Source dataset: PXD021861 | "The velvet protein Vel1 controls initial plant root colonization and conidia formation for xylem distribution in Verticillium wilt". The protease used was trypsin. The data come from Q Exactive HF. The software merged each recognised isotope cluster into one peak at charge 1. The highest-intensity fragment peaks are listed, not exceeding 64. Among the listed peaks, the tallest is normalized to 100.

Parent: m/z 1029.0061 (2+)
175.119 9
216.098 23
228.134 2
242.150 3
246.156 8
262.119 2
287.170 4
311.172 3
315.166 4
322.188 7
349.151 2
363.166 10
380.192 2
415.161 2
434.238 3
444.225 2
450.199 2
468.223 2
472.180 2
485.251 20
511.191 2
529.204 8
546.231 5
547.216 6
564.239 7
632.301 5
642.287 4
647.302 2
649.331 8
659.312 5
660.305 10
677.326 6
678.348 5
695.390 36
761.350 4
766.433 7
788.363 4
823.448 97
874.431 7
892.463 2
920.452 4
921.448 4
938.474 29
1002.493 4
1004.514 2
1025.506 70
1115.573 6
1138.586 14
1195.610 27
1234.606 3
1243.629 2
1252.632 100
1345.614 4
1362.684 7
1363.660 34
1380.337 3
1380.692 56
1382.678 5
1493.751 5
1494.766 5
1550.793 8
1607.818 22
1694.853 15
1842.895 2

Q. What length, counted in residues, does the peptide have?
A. 20 residues in total.

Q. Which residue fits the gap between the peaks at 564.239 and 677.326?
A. For a gap of 113.087, the match is leucine or isoleucine (L/I), with residue mass 113.084.

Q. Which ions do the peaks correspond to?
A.
m/z 175.119: y1 +R
m/z 322.188: y2 +F
m/z 485.251: y3 +Y
m/z 695.390: y5 +PI
m/z 823.448: y7 +GA
m/z 938.474: y8 +N[+0.9840]
m/z 1025.506: y9 +S
m/z 1138.586: y10 +I
m/z 1195.610: y11 +G
m/z 1252.632: y12 +G
m/z 1380.692: y13 +Q
m/z 1550.793: y15 +GI
m/z 1607.818: y16 +G
m/z 1694.853: y17 +S
m/z 216.098: b2 +TN
m/z 363.166: b3 +F
m/z 450.199: b4 +S
m/z 564.239: b6 +GG
m/z 677.326: b7 +I
m/z 468.223: y3-NH3
m/z 1362.684: y13-H2O
m/z 1363.660: y13-NH3
m/z 546.231: b6-H2O
m/z 547.216: b6-NH3
m/z 659.312: b7-H2O
m/z 660.305: b7-NH3
m/z 788.363: b8-NH3
m/z 1345.614: b15-NH3
m/z 649.331: a7
m/z 228.134: internal GGI
m/z 242.150: internal IQ
m/z 262.119: internal NF
m/z 315.166: internal SGGI
m/z 349.151: internal NFS

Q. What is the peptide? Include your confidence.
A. TNFSGGIQGGISN[+0.9840]GAPIYFR (0.99)